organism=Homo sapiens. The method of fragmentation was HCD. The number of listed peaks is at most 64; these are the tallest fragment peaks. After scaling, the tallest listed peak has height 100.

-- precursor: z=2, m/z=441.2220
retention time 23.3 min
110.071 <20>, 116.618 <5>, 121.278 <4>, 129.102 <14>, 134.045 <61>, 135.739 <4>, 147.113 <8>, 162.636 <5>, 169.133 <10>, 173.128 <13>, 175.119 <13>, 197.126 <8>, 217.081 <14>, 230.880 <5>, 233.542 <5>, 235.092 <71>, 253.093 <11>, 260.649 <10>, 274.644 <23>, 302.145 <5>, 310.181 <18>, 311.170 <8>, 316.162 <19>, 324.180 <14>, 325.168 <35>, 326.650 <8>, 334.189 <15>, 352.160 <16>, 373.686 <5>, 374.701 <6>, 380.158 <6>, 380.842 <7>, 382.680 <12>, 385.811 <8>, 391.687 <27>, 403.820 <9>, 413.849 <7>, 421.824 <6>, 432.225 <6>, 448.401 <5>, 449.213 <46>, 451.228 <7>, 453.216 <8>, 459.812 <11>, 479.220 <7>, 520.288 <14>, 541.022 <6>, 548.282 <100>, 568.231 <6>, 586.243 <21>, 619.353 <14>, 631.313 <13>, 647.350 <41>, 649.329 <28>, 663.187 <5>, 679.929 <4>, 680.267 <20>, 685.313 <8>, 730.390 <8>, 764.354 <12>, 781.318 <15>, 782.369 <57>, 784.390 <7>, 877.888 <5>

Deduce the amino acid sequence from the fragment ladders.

Since the precursor at m/z 441.2220 has charge 2+, its neutral mass is 880.429 Da.

y series read C-terminus first; origin at water plus a proton (19.018):
y1 134.045: +115.027 = D
y2 235.092: +101.047 = T
y? 586.243: +351.151 = residues not identified by this step
y? 685.313: +99.070 = V
y? 782.369: +97.056 = P
MH+ minus the last y ion: 99.07 = V

With a proton (1.007) as the starting point, the b ladder from the N-terminus reads:
b2 197.126: +196.119 = a gap (could be P + V, in either order)
b? 548.282: +351.156 = residues not identified by this step
b? 647.350: +99.068 = V
Taking water and the last b ion from MH+ leaves 216.08 = a gap (could be D + T, or E + S, in either order)

The complement of y 586.243 lies 252.08 from b 548.282: a gap (could be D + H, in either order)

That gives VPV[252.08 Da]VTD; these steps do not settle the rest.

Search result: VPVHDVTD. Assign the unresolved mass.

The gap of 252.08 is HD, calculated 252.086.
Total: 880.429 Da calculated, 880.429 Da from the precursor.

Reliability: 0.99
Marked peaks:
mz,ion
134.045,y1 +D
235.092,y2 +T
586.243,y5 +HDV
685.313,y6 +V
782.369,y7 +P
391.687,y7²⁺
197.126,b2 +VP
548.282,b5 +VHD
274.644,b5²⁺
647.350,b6 +V
324.180,b6²⁺
374.701,b7²⁺ +T
217.081,y2-H2O
568.231,y5-H2O
764.354,y7-H2O
382.680,y7-H2O²⁺
730.390,b7-H2O
169.133,a2
520.288,a5
619.353,a6
253.093,int HD
334.189,int PVH
352.160,int VHD
449.213,int PVHD
451.228,int VHDV
649.329,int PVHDVT
110.071,imm. H